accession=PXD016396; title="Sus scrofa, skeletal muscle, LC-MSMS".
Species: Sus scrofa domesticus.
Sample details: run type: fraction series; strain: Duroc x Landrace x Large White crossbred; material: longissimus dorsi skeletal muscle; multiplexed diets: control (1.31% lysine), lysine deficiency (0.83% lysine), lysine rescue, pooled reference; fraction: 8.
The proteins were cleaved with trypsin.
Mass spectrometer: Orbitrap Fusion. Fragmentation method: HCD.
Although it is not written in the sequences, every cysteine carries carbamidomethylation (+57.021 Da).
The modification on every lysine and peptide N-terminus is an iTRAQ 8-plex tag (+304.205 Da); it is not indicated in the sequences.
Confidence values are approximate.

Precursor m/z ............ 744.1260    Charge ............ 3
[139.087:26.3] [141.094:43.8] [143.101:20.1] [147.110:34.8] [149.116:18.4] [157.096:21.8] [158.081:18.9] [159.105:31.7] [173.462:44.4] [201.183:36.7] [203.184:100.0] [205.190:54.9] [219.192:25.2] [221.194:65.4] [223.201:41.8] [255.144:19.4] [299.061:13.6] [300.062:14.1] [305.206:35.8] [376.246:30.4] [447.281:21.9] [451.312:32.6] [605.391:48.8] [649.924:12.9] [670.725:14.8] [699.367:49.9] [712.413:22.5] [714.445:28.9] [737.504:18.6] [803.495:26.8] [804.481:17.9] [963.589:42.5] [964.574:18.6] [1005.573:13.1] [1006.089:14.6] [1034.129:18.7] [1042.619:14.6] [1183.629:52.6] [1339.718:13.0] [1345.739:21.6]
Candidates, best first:
* KKEEPTPGK | 90%
PTMs: only the fixed ones
Chemical formula: C72[13C]28H172N24[15N]4O27
Precursor mass error: -9.2 ppm
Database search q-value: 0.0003
Observed mass: 2229.356 Da
Explained peaks:
y1	451.312
y3	605.391
b1	737.504
b3^2	649.924
b4^2	714.445
b6-18^2	804.481